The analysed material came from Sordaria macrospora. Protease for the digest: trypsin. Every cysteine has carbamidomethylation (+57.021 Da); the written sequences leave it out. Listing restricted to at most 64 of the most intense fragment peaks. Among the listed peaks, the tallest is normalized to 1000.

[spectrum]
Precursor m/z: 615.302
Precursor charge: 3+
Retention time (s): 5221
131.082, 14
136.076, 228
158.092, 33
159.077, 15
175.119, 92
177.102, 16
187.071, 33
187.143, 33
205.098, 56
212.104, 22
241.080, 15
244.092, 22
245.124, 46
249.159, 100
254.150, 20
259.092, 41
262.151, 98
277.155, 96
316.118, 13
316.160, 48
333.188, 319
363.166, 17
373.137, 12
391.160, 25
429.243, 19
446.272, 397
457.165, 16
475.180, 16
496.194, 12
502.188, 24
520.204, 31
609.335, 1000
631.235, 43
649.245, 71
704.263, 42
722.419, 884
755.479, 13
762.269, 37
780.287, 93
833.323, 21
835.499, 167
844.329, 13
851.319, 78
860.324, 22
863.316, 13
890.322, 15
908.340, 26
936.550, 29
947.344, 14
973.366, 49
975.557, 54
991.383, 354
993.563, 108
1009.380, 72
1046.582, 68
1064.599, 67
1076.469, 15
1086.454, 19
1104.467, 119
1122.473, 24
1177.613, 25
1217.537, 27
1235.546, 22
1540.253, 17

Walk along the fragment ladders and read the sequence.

The precursor is at m/z 615.302, its charge is 3+, and its neutral mass is 1842.884 Da.

y ions: C-terminus first, starting mass water plus a proton (19.018):
y1 175.119: +156.101 = R
y2 262.151: +87.032 = S
y3 333.188: +71.037 = A
y4 446.272: +113.084 = L/I
y5 609.335: +163.063 = Y
y6 722.419: +113.084 = L/I
y7 835.499: +113.080 = L/I
y8 936.550: +101.051 = T
y9 993.563: +57.013 = G
y10 1064.599: +71.036 = A
Subtract the last y ion from the whole peptide (MH+): 779.29 = a gap, left open

b series, N-terminal end first, starting from the mass of a proton (1.007):
b2 205.098: +204.091 = possibly F + G (order not shown)
b? 391.160: +186.062 = possibly W, or A + D, or E + G (order not shown)
b? 520.204: +129.044 = E
b? 649.245: +129.041 = E
b? 780.287: +131.042 = M
b? 851.319: +71.032 = A
b? 908.340: +57.021 = G
b? 1009.380: +101.040 = T
b? 1122.473: +113.093 = L/I
b? 1235.546: +113.073 = L/I

From these steps alone: [204.091 Da][186.062 Da]EEMAGTLLYLASR. Read L as L or I.

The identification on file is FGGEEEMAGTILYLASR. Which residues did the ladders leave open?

- FG: calculated 204.090, observed 204.091
- GE: calculated 186.064, observed 186.062
Whole peptide: calculated 1842.882 Da, measured 1842.884.

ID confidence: 99%
Peak labels: 175.12 = y1, 262.15 = y2, 333.19 = y3, 446.27 = y4, 609.34 = y5, 722.42 = y6, 835.50 = y7, 936.55 = y8, 993.56 = y9, 1064.60 = y10, 205.10 = b2, 391.16 = b4, 520.20 = b5, 649.25 = b6, 780.29 = b7, 851.32 = b8, 908.34 = b9, 1009.38 = b10, 1122.47 = b11, 1235.55 = b12, 158.09 = y1-NH3, 245.12 = y2-NH3, 316.16 = y3-NH3, 429.24 = y4-NH3, 975.56 = y9-H2O, 502.19 = b5-H2O, 631.24 = b6-H2O, 762.27 = b7-H2O, 991.38 = b10-H2O, 1104.47 = b11-H2O, 1217.54 = b12-H2O, 177.10 = a2, 363.17 = a4, 131.08 = int. GT-CO, 159.08 = int. GT, 187.07 = int. GE, 241.08 = int. EE-H2O, 244.09 = int. GGE, 249.16 = int. LY-CO, 259.09 = int. EE, 277.16 = int. LY, 373.14 = int. GGEE, 136.08 = immonium Y